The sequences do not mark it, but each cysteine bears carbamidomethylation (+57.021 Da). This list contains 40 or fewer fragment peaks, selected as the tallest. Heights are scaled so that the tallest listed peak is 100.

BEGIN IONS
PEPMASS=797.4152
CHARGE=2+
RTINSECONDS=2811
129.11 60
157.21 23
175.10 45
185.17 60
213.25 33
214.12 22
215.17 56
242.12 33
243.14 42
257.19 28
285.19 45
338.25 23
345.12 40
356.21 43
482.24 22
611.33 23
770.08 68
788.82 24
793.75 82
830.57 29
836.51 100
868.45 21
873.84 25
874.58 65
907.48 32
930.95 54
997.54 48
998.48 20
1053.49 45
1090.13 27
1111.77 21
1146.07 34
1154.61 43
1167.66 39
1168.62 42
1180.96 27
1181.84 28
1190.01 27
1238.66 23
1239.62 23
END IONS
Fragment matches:
y1-H2O 157.21
y1 175.10
a2 215.17
b2 243.14
b3-H2O 338.25
b3 356.21
y4 482.24
y5 611.33
y7 868.45
y8 997.54
y8 isotope 998.48
y10 1167.66
y11 1238.66
Proposed peptide: EILAGIEEQEVHAR
Probability: 99%
Competing matches: n/a
Modified residues: none; Chemical formula: C68H112N20O24; Calculated monoisotopic mass: 1592.8158 Da; Precursor mass error: +0.0 ppm; Bond coverage: 8 of 13; Protein's organism: Mycolicibacterium smegmatis; Stretches of unproven order: E1-I2, G5-I6, E8-Q9, V11-A13

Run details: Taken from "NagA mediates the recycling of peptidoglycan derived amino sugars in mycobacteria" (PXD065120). Taxonomy: Mycolicibacterium smegmatis. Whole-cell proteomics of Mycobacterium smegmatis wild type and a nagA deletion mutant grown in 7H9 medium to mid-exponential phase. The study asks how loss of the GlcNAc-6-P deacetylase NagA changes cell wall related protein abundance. Conditions of this sample: material: whole cells; medium: Middlebrook 7H9; time: mid-exponential phase (OD600 0.8); genotype: wild type. The enzyme used for digestion was trypsin. Spectra were acquired on Orbitrap Fusion. MS2 resolution: low (0.5 m/z tolerance).